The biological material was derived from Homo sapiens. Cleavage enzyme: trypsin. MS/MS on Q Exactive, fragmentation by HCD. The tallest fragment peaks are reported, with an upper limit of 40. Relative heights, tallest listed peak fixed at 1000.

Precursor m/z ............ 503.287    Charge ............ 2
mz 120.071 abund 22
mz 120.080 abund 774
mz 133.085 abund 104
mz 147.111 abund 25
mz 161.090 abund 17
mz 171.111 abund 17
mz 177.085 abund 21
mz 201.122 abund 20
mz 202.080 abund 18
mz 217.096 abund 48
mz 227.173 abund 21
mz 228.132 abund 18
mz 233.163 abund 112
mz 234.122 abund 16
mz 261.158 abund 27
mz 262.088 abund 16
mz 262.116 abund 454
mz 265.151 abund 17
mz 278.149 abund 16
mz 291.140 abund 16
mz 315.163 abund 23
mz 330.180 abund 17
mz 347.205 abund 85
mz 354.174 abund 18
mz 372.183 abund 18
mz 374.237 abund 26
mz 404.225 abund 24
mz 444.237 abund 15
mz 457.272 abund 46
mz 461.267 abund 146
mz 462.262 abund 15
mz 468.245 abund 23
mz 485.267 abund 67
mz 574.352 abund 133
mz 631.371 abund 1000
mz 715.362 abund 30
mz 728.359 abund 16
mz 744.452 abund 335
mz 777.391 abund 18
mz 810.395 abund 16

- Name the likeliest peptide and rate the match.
  GGFLGLSNIK (prob. 99%)

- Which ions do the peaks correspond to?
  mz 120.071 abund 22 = n/a
mz 120.080 abund 774 = imm. F
mz 133.085 abund 104 = n/a
mz 147.111 abund 25 = y(1)+
mz 161.090 abund 17 = n/a
mz 171.111 abund 17 = int. LG
mz 177.085 abund 21 = n/a
mz 201.122 abund 20 = int. LS
mz 202.080 abund 18 = int. SN
mz 217.096 abund 48 = n/a
mz 227.173 abund 21 = n/a
mz 228.132 abund 18 = int. NI
mz 233.163 abund 112 = int. FL-CO
mz 234.122 abund 16 = a(3)+
mz 261.158 abund 27 = int. FL
mz 262.088 abund 16 = n/a
mz 262.116 abund 454 = b(3)+
mz 265.151 abund 17 = n/a
mz 278.149 abund 16 = n/a
mz 291.140 abund 16 = n/a
mz 315.163 abund 23 = int. LSN
mz 330.180 abund 17 = n/a
mz 347.205 abund 85 = n/a
mz 354.174 abund 18 = n/a
mz 372.183 abund 18 = int. GLSN
mz 374.237 abund 26 = y(3)+
mz 404.225 abund 24 = n/a
mz 444.237 abund 15 = y(4)-NH3+
mz 457.272 abund 46 = n/a
mz 461.267 abund 146 = y(4)+
mz 462.262 abund 15 = n/a
mz 468.245 abund 23 = n/a
mz 485.267 abund 67 = n/a
mz 574.352 abund 133 = y(5)+
mz 631.371 abund 1000 = y(6)+
mz 715.362 abund 30 = n/a
mz 728.359 abund 16 = b(8)-H2O+
mz 744.452 abund 335 = y(7)+
mz 777.391 abund 18 = n/a
mz 810.395 abund 16 = n/a